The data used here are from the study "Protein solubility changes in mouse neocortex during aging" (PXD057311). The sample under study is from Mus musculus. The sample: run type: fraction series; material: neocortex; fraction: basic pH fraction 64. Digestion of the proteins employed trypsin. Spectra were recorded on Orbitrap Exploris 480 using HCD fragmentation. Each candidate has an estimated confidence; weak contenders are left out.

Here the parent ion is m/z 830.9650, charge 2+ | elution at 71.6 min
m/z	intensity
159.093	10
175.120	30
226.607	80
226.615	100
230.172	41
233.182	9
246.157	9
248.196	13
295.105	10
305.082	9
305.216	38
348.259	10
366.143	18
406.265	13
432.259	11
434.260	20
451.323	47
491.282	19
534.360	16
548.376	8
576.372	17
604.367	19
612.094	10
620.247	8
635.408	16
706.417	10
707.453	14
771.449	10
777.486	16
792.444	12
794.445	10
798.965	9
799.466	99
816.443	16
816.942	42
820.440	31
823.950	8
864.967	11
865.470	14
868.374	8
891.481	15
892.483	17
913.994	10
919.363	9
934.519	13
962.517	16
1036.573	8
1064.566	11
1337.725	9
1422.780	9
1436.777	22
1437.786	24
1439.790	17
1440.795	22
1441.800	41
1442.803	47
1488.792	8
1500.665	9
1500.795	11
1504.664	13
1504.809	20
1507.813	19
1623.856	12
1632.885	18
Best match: (tmtpro)-EGITDAATM(ox)K(tmtpro), 99%
Mods: a TMTpro tag on the N-terminus, oxidation on M9 and a TMTpro tag on K10
Molecular formula: C58[13C]14H123N13[15N]4O24S
Monoisotopic mass: 1659.8999 Da
Share of listed intensity explained: 26%
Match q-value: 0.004
Source protein: RAC-gamma serine/threonine-protein kinase (Akt3, Q9WUA6)
Residues: 295-304
Organism: Mus musculus
Assigned peaks: 305.216 = intact tag, 406.265 = a1+, 434.260 = b1+, 451.323 = y1+, 491.282 = b2+, 534.360 = y2-CH4SO+, 576.372 = a3+, 604.367 = b3+, 635.408 = y3-CH4SO+, 777.486 = y5-CH4SO+, 792.444 = a5+, 798.965 = parent-CH4SO++, 820.440 = b5+, 891.481 = b6+, 892.483 = b6+ isotope, 934.519 = a7+, 962.517 = b7+